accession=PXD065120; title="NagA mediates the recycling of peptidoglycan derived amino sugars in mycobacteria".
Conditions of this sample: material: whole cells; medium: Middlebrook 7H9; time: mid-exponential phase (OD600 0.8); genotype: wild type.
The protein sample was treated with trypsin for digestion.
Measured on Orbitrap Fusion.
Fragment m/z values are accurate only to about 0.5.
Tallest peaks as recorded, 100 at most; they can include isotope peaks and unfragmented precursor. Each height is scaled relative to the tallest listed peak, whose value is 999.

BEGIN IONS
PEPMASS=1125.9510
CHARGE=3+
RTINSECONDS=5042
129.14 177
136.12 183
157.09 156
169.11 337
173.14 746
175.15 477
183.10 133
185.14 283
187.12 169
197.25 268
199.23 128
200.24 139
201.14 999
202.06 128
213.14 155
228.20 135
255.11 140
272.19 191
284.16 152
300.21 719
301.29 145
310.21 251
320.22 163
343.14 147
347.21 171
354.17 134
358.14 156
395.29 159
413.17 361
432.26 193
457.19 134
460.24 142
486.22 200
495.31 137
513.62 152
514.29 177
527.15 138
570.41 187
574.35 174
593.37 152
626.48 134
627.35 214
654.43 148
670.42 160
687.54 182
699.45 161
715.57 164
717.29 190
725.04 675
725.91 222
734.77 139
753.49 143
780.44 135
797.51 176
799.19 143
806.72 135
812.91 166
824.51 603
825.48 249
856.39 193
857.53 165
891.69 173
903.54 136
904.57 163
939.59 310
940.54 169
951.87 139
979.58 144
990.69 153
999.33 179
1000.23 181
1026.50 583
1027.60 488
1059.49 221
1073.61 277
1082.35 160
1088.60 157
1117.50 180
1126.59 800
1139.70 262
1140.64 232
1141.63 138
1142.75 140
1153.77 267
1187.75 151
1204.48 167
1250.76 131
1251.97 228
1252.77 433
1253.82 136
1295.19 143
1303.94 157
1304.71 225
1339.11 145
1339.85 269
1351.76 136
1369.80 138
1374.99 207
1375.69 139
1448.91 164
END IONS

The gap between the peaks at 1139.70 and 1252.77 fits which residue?
A gap of 113.07 fits leucine or isoleucine (L/I), residue mass 113.08.

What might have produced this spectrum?
TVVLTNAAGGLRPEYTVGQPVLISDHLNLTAR
Estimated confidence: confident, 99%

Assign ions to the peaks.
Imm-Y 136.12 | a2 173.14 | y1 175.15 | b2-H2O 183.10 | b2 201.14 | y2-H2O 228.20 | a3 272.19 | b3 300.21 | y3 347.21 | b4-H2O 395.29 | b4 or y7++ 413.17 | y4 460.24 | b5 514.29 | y10++ 570.41 | y5 574.35 | y6-NH3 670.42 | y6 687.54 | b7 699.45 | y13++ 725.04 | b8-NH3 753.49 | y7 824.51 | y7 isotope 825.48 | y8 939.59 | y8 isotope 940.54 | b11-H2O 979.58 | y18++ 999.33 | y9 1026.50 | y10 1139.70 | y10 isotope 1140.64 | b12 1153.77 | b13 1250.76 | y11 1252.77 | y11 isotope 1253.82 | y24++ 1303.94 | y12 1351.76 | y26++ 1374.99 | y13 1448.91

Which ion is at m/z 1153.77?
m/z 1153.77 is due to b12, that is, the first 12 residues (TVVLTNAAGGLR), charge 1+.

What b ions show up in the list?
b2, b3, b5, b7, b12 and b13.

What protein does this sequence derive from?
Purine nucleoside phosphorylase (MSMEG_1701, A0QT39), residues 110 to 141.